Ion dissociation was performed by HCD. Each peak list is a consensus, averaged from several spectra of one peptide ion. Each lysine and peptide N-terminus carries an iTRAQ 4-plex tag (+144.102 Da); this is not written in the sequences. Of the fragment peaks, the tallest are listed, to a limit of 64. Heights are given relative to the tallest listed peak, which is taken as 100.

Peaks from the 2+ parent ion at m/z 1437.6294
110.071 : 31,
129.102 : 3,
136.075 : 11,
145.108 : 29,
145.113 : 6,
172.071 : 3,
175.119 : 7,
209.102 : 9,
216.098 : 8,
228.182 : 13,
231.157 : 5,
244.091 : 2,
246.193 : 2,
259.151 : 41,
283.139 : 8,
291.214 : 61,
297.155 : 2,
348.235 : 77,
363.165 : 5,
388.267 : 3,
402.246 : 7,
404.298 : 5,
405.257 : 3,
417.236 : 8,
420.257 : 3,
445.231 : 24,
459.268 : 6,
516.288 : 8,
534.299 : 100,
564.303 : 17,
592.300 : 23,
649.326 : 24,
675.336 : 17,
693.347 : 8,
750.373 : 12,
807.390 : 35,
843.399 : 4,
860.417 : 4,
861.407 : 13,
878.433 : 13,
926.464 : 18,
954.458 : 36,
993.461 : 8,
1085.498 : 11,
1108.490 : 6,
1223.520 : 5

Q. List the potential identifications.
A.
  NWFTNFMHAQTEDDDQTDGEGK (firm, 99%)

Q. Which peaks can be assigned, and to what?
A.
immonium H 110.071
cleaved tag 145.108
int. HA 209.102
int. TN 216.098
a_1 231.157
int. DQ 244.091
b_1 259.151
y_1 291.214
y_2 348.235
int. FTN 363.165
a_2 417.236
b_2 445.231
y_3-H2O 459.268
y_4-H2O 516.288
y_4 534.299
a_3 564.303
b_3 592.300
y_5 649.326
b_4-H2O 675.336
b_4 693.347
y_6 750.373
b_5 807.390
y_7-H2O 860.417
y_7-NH3 861.407
y_7 878.433
a_6 926.464
b_6 954.458
y_8 993.461
b_7 1085.498
y_9 1108.490
y_10 1223.520

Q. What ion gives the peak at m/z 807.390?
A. The identity of the m/z 807.390 peak is b_5: the first 5 residues (NWFTN), charge 1+.